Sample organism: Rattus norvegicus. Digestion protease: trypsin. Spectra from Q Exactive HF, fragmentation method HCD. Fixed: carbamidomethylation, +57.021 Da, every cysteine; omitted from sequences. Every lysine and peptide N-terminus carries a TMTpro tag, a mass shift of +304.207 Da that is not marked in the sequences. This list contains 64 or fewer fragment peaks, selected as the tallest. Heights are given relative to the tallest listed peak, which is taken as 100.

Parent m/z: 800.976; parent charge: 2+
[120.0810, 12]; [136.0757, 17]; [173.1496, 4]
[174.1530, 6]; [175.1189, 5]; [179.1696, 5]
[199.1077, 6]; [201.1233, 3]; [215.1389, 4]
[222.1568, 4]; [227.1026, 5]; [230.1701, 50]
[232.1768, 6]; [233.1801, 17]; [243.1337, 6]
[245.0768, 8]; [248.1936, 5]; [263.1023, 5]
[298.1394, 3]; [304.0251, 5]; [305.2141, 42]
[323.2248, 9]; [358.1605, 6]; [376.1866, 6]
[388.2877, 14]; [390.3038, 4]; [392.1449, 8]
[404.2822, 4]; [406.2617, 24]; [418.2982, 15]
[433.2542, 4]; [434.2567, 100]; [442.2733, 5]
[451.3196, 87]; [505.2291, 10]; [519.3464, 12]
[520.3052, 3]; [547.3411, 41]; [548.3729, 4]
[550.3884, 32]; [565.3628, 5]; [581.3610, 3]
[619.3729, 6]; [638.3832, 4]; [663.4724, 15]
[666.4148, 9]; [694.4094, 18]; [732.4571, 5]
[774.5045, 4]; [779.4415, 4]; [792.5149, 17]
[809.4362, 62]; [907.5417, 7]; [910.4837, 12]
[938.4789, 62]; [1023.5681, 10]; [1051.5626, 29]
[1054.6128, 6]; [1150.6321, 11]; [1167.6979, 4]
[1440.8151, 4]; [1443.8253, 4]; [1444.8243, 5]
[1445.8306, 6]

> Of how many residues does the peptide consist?
Residue count: 8.

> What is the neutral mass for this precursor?
The calculation (m/z − 1.00728) × 2 returns 1599.937 Da.

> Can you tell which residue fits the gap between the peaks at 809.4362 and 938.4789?
The residue matching the gap of 129.0427 is glutamate (E), residue mass 129.0426.

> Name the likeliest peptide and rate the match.
ELFDELVK (secure)

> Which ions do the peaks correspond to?
m/z 451.3196: y1
m/z 550.3884: y2
m/z 663.4724: y3
m/z 792.5149: y4
m/z 907.5417: y5
m/z 1054.6128: y6
m/z 1167.6979: y7
m/z 434.2567: b1
m/z 547.3411: b2
m/z 694.4094: b3
m/z 809.4362: b4
m/z 938.4789: b5
m/z 1051.5626: b6
m/z 1150.6321: b7
m/z 774.5045: y4-H2O
m/z 406.2617: a1
m/z 519.3464: a2
m/z 666.4148: a3
m/z 910.4837: a5
m/z 1023.5681: a6
m/z 215.1389: internal-EL-CO
m/z 243.1337: internal-EL
m/z 245.0768: internal-DE
m/z 263.1023: internal-FD
m/z 358.1605: internal-DEL
m/z 376.1866: internal-LFD
m/z 392.1449: internal-FDE
m/z 505.2291: internal-LFDE
m/z 120.0810: F immonium
m/z 305.2141: tag ion